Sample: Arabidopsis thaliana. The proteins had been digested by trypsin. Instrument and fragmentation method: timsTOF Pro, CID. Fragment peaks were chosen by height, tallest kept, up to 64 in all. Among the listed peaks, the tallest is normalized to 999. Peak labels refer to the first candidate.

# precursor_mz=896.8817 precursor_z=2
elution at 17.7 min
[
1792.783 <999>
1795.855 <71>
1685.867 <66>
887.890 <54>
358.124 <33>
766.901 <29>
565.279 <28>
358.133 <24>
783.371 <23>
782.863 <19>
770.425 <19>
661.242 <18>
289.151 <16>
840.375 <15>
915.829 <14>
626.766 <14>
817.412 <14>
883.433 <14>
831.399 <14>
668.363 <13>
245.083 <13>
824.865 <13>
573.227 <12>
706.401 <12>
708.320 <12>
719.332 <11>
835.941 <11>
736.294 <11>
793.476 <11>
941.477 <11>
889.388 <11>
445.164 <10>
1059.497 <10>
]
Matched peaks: 883.433 is y7 | 782.863 is y13(2+) | 840.375 is y14(2+) | 358.124 is b3 | 445.164 is b4 | 573.227 is b5 | 736.294 is b6 | 887.890 is parent-H2O(2+) | 1792.783 is parent | 783.371 is y13(2+) 13C
Peptide matches:
1. [+42.0106]-ADESQYSSDTYSNKR, fairly high
Precursor mass error: -3.3 ppm | Bonds covered: 7 of 14 | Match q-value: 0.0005 | Observed mass: 1791.749 Da | Order taken from the database: D9-R15